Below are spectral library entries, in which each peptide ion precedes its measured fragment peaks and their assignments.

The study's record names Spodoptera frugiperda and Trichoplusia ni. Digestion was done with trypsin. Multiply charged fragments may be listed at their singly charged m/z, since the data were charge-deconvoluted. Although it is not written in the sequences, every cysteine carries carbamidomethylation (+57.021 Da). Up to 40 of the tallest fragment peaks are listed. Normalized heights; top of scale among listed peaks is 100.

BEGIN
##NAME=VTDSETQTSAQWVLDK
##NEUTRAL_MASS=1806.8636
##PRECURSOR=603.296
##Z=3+
#            MZ           I(rel)       label
1            120.081      18
2            129.103      13           y1-H2O
3            136.076      29
4            139.864      9
5            144.187      11
6            147.113      19           y1
7            159.090      12           imm W
8            173.128      48           a2
9            175.118      24
10           185.165      61
11           201.122      19           b2
12           209.340      12
13           211.144      12
14           213.160      54
15           217.081      13
16           235.144      22
17           262.140      26           y2
18           284.198      21
19           375.228      17           y3
20           486.283      26
21           591.271      17
22           606.291      14
23           621.335      18
24           660.375      45           y5
25           668.394      26
26           766.425      16
27           773.361      15
28           774.954      100
29           788.431      21           y6
30           810.362      63
31           856.482      20
32           859.462      21           y7
33           946.493      21           y8
34           967.473      13
35           974.877      14
36           978.470      61
37           994.492      80
38           995.469      18
39           1047.553     21           y9
40           1091.567     28
END
Confidence in the match: confident

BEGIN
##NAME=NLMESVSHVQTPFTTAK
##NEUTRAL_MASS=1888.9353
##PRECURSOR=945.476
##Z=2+
#            MZ           I(rel)       label
1            129.102      19           y1-H2O
2            130.086      8            y1-NH3
3            147.113      30           y1
4            200.140      81           a2
5            218.151      29           y2
6            228.134      58           b2
7            261.090      16           internal ME
8            313.188      26
9            319.198      34           y3
10           359.176      37           b3
11           412.258      16
12           420.246      24           y4
13           488.215      10           b4
14           646.350      8            y6-H2O
15           664.367      96           y6
16           765.420      36           y7
17           766.406      15
18           832.412      18
19           870.416      9            a8
20           874.455      30
21           876.448      17           y8-NH3
22           880.396      9            b8-H2O
23           893.468      45           y8
24           898.410      30           b8
25           936.460      10           parent-H2O 2+
26           936.968      18           parent-NH3 2+
27           992.540      32           y9
28           993.557      17
29           997.478      33           b9
30           999.469      8
31           1125.544     23           b10
32           1126.532     18
33           1129.599     46           y10
34           1208.575     40           b11-H2O
35           1216.630     100          y11
36           1226.581     51           b11
37           1250.594     10
38           1402.726     21           y13
39           1478.680     8
40           1531.778     17           y14
END
Confidence in the match: confident